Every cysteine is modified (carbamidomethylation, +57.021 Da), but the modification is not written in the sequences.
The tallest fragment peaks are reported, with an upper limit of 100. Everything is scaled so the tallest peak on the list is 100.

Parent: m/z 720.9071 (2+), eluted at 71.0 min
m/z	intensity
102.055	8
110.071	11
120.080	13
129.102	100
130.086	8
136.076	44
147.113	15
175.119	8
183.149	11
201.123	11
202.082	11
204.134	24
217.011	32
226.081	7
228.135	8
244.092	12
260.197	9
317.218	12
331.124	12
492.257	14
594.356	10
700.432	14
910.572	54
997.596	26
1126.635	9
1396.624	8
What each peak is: 147.113 [y_1], 204.134 [y_2], 317.218 [y_3], 700.432 [y_7], 910.572 [y_9], 997.596 [y_10], 201.123 [b_2], 129.102 [y_1-H2O], 130.086 [y_1-NH3], 331.124 [int. SNE], 594.356 [int. PIAQAL], 102.055 [immonium E]
Suggested sequence: ISNESPIAQALIGK 99%
Theoretical neutral mass: 1439.7984 Da
Error: +0.9 ppm
Bond coverage: 7 of 13
Protein: Transcription elongation factor GreA (greA, Q8DSP7)
Protein positions: 121-134
Protein's organism: Streptococcus mutans

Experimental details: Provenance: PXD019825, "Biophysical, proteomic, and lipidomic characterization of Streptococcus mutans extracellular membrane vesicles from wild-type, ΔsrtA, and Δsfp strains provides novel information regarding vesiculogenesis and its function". The sample comes from Streptococcus mutans serotype C. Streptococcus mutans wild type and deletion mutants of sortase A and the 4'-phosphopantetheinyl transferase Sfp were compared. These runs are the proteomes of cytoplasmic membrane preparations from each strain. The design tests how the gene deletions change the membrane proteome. Cleavage enzyme: trypsin. The instrument was Q Exactive HF.